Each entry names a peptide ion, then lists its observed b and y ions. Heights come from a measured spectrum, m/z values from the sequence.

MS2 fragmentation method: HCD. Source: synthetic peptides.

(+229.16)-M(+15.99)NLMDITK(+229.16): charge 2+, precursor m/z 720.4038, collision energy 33
376.276; 60 <y1>
377.206; 21 <b1>
477.323; 55 <y2>
491.249; 11 <b2>
590.407; 100 <y3>
604.333; 12 <b3>
705.434; 42 <y4>
735.373; 9 <b4>
836.475; 34 <y5>
850.400; 24 <b5>
949.559; 12 <y6>
963.484; 9 <b6>
1063.602; 24 <y7>

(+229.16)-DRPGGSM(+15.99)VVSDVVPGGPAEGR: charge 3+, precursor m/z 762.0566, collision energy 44
175.119; 27 <y1>
181.095; 3 <y3++>
232.140; 45 <y2>
251.153; 3 <b2++>
265.140; 3 <y5++>
328.190; 1 <b4++>
345.197; 17 <b1>
356.701; 5 <b5++>
361.183; 6 <y3>
370.688; 5 <y8++>
400.217; 21 <b6++>
432.220; 5 <y4>
473.734; 18 <b7++>
501.298; 13 <b2>
523.269; 6 <b8++>
529.273; 14 <y5>
572.803; 4 <b9++>
586.294; 18 <y6>
616.319; 2 <b10++>
643.316; 46 <y7>
673.832; 14 <b11++>
712.394; 2 <b5>
740.369; 100 <y8>
799.426; 8 <b6>
821.427; 2 <b14++>
839.437; 16 <y9>
938.505; 29 <y10>
946.461; 3 <b7>
1053.532; 9 <y11>
1055.526; 2 <b20++>
1140.564; 9 <y12>
1239.633; 4 <y13>
1346.657; 4 <b11>

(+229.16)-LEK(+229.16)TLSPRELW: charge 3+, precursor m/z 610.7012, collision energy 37
205.097; 27 <y1>
318.181; 10 <y2>
343.254; 20 <b1>
415.281; 13 <b3++>
465.805; 25 <b4++>
472.297; 22 <b2>
522.347; 47 <b5++>
565.863; 100 <b6++>
603.325; 3 <y4>
614.389; 8 <b7++>
679.903; 26 <y9++>
692.440; 1 <b8++>
700.378; 18 <y5>
756.961; 2 <b9++>
787.410; 16 <y6>
813.503; 2 <b10++>
900.494; 10 <y7>
930.602; 2 <b4>
1001.541; 13 <y8>
1043.687; 3 <b5>
1130.719; 2 <b6>

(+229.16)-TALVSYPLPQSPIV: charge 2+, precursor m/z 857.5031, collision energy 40
231.170; 16 <y2>
328.223; 31 <y3>
331.218; 17 <b1>
402.255; 52 <b2>
415.255; 17 <y4>
515.339; 100 <b3>
614.407; 87 <b4>
640.366; 7 <y6>
701.440; 94 <b5>
864.503; 54 <b6>
961.556; 12 <b7>
1074.640; 19 <b8>

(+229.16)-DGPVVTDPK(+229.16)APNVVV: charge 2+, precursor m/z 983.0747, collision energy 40
345.197; 61 <b1>
402.219; 27 <b2>
499.271; 14 <b3>
598.340; 44 <b4>
684.408; 28 <y11++>
697.408; 30 <b5>
719.919; 17 <b10++>
768.445; 1 <b11++>
798.456; 11 <b6>
825.467; 23 <b12++>
875.001; 5 <b13++>
913.483; 100 <b7>
924.535; 1 <b14++>
955.614; 1 <y7>
1052.667; 26 <y8>
1167.693; 1 <y9>
1268.741; 1 <y10>
1367.793; 2 <b9>

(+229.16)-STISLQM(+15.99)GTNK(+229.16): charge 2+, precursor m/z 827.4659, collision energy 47
317.202; 67 <b1>
376.276; 37 <y1>
418.250; 100 <b2>
490.319; 33 <y2>
531.334; 54 <b3>
591.366; 13 <y3>
618.366; 80 <b4>
648.388; 22 <y4>
731.450; 32 <b5>
859.509; 15 <b6>

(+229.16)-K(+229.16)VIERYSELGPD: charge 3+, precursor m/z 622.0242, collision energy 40
134.045; 2 <y1>
231.098; 100 <y2>
288.119; 24 <y3>
294.218; 9 <b1++>
343.752; 9 <b2++>
400.294; 7 <b3++>
464.815; 9 <b4++>
542.866; 6 <b5++>
587.428; 6 <b1>
667.913; 10 <b7++>
732.435; 54 <b8++>
788.977; 17 <b9++>
817.488; 28 <b10++>
936.442; 4 <y8>
1065.485; 3 <y9>
1178.569; 3 <y10>
1277.637; 3 <y11>